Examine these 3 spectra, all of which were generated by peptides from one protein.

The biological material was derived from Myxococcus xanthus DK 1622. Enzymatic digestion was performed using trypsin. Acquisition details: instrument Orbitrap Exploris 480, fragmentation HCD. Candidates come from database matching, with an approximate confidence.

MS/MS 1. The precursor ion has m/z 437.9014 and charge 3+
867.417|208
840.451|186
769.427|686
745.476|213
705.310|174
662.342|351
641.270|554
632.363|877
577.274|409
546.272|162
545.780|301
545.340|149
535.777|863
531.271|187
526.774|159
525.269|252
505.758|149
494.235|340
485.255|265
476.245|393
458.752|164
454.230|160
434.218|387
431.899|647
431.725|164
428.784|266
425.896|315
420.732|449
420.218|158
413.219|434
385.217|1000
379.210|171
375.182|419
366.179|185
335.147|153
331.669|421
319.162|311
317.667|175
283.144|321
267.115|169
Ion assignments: y3 (319.162), y5 (545.340), y6 (632.363), y7 (769.427), y7^2 (385.217), y8 (840.451), y8^2 (420.732), y9^2 (485.255), y10^2 (535.777), y9-18^2 (476.245), y10-18^2 (526.774), b4-18 (454.230), b5-18 (525.269), b6-18^2 (331.669), b7-18^2 (375.182), b8-18^2 (431.725), b10-18^2 (545.780), b10-17^2 (546.272), precursor-18^3 (431.899)
Sequences that fit: {"QLTEAHSLLDGK": "secure"}

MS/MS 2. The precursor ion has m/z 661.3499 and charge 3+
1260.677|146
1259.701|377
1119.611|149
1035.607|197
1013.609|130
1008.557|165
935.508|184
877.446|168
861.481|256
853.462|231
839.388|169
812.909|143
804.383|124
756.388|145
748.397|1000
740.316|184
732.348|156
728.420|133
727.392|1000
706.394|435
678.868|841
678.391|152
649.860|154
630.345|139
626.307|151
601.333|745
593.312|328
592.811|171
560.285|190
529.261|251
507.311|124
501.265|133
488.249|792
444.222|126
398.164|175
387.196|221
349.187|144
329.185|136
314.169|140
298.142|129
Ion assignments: y3 (387.196), y4 (488.249), y5 (601.333), y6 (748.397), y7 (861.481), y8 (1008.557), y11 (1259.701), y11^2 (630.345), y12^2 (678.868), y13^2 (727.392), b3 (314.169), b5 (529.261), b6 (626.307), b9 (877.446), a5 (501.265), int(PPPG) (349.187)
Sequences that fit: {"AELSQPPPGPFLFLTPDR": "secure"}

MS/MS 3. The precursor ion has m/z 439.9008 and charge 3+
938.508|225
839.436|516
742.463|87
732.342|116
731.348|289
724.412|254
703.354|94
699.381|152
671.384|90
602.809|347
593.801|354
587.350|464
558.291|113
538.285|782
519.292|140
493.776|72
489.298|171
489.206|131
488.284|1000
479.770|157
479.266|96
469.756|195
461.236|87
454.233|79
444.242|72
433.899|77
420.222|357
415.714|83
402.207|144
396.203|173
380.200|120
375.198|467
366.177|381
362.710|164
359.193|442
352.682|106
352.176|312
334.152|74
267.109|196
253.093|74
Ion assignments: y3 (375.198), y4 (488.284), y5 (587.350), y6 (724.412), y6^2 (362.710), y7 (839.436), y7^2 (420.222), y8 (938.508), y8^2 (469.756), y9^2 (538.285), y9^3 (359.193), y10^2 (602.809), y10^3 (402.207), b4 (479.266), b6 (731.348), b6^2 (366.177), b7^2 (415.714), y8-17^2 (461.236), y10-18^2 (593.801), a6 (703.354), precursor-18^3 (433.899), int(DH) (253.093), int(EH) (267.109)
Sequences that fit: {"IEHVDHVIEAR": "secure"}

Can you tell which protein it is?
Chemotaxis protein CheW (cheW, Q1D8X1).

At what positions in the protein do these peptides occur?
QLTEAHSLLDGK (16-27), IEHVDHVIEAR (74-84), AELSQPPPGPFLFLTPDR (157-174).

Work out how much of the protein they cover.
Coverage = 41/194 residues = 21%.